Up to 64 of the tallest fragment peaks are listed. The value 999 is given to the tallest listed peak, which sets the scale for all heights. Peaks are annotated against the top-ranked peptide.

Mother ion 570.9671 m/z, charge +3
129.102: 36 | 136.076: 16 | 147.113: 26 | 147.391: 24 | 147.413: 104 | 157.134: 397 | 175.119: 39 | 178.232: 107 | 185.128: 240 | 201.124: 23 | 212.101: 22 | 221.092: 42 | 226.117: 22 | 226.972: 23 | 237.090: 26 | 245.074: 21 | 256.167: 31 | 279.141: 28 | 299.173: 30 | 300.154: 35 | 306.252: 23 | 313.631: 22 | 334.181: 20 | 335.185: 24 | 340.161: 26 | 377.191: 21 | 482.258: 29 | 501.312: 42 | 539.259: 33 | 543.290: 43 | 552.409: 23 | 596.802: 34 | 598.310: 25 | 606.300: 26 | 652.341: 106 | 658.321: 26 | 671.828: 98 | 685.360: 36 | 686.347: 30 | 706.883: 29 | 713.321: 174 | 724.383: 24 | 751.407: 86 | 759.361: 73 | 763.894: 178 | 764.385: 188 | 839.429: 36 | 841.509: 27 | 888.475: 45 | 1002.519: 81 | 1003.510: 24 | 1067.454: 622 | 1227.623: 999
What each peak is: 136.076 = immonium Y, 157.134 = a2, 175.119 = y1, 185.128 = b2, 226.117 = PQ internal, 256.167 = b3, 300.154 = ALD internal, 340.161 = PQN internal, 539.259 = y4, 652.341 = y5, 671.828 = y11++, 751.407 = y6, 763.894 = y13++, 888.475 = y7, 1002.519 = y8, 1227.623 = y10
Suggested sequence: AIALDPQNHVLYSNR
Confidence in the match: 99%
Could also be: n/a
Modifications: none
Formula: C75H119N23O23
Calculated mass: 1709.8849 Da
Intensity explained: 53%
Bonds covered: 10 of 14
Species: Trichoplusia ni
Measured neutral mass: 1709.879 Da

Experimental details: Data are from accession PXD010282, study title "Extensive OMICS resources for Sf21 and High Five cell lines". The study covers Spodoptera frugiperda and Trichoplusia ni. The sample: strain: High Five; material: cells; extract: tryptic peptides, high pH reversed-phase prefractionated; method: MaxQuant Andromeda peak list, HCD FTMS. Proteins were proteolysed with trypsin. The software merged each recognised isotope cluster into one peak at charge 1.